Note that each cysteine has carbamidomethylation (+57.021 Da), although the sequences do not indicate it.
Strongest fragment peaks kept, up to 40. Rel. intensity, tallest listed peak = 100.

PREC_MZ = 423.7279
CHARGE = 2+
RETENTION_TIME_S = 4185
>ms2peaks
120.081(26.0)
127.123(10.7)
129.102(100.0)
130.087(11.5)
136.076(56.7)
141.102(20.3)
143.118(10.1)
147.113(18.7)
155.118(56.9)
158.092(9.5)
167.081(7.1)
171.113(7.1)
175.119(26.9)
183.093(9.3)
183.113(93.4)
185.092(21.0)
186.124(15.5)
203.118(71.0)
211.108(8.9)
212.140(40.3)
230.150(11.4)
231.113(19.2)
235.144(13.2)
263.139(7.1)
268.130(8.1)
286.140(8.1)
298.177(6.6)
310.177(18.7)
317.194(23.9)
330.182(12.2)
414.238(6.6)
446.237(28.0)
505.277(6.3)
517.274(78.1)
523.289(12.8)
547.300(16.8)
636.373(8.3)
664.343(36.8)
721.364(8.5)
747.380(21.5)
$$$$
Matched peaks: 175.12 -> y1 +R, 317.19 -> y3 +AA, 446.24 -> y4 +E, 517.27 -> y5 +A, 664.34 -> y6 +F, 721.36 -> y7 +G, 183.11 -> b2 +[+26.0157]-VG, 330.18 -> b3 +F, 158.09 -> y1-17, 155.12 -> a2, 120.08 -> immonium F
Best candidate: [+26.0157]-VGFAEAAR (0.85)
PTMs: an acetaldehyde adduct on the N-terminus
Theoretical neutral mass: 845.4396 Da
Bonds covered: 6 of 7
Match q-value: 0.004
Source protein: Cathepsin D (CTSD, P07339)
Taxon: Homo sapiens
Order not fixed by the main ion series: none

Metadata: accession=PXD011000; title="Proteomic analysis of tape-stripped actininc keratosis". Sampled organism(s): Homo sapiens. Recorded for this sample: material: skin stratum corneum (tape strip); clinical group: actinic keratosis lesion. Digest: trypsin. Spectra were recorded on Q Exactive using HCD fragmentation.